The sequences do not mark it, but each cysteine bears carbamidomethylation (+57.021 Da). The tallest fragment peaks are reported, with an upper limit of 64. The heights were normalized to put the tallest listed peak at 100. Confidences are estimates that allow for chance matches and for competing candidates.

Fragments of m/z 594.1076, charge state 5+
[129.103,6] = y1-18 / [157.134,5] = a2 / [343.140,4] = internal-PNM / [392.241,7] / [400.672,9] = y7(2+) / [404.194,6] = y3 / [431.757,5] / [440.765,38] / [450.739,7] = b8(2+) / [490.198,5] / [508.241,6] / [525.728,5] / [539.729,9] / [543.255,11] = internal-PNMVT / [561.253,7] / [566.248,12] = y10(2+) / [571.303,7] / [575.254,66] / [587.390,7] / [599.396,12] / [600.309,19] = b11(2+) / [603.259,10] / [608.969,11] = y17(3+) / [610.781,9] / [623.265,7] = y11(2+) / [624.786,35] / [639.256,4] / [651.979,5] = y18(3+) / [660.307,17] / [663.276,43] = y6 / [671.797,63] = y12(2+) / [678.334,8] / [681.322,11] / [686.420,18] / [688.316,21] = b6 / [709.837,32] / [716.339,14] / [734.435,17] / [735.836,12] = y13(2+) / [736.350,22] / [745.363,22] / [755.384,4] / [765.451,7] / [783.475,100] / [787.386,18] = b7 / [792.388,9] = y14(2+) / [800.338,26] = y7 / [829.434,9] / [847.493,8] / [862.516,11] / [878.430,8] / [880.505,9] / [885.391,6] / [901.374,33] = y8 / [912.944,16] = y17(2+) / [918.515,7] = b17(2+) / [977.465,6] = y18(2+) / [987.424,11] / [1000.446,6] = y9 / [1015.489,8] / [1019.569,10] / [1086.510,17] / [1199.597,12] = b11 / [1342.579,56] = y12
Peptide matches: {"ALNDHHVLLEGALLKPNMVTHGSDCPK": 0.99}
Chemical formula: C128H208N38O39S2
Mass error: +3.8 ppm
Share of listed intensity explained: 42%
Bonds covered: 16 of 26
From protein: Fructose-bisphosphate aldolase 1 (ald-1, Q8I8I2)
Residues: 217-243
Precursor neutral mass: 2965.502 Da

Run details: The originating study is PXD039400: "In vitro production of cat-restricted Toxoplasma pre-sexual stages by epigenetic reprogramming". Species listed for the study: Homo sapiens and Toxoplasma gondii RH. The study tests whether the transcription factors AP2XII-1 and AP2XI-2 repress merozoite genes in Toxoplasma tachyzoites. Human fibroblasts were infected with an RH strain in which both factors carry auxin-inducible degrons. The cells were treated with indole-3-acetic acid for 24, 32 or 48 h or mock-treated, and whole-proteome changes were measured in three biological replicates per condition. Experimental condition: strain: RH AP2XII-1 mAID / AP2XI-2 mAID; material: infected human foreskin fibroblast cells; genotype: AP2XII-1 and AP2XI-2 conditional double knockdown (auxin-inducible degron); treatment: indole-3-acetic acid (AP2 depletion); time: 48 h; medium: DMEM with 10% fetal bovine serum. Digested with trypsin. Run on Q Exactive HF.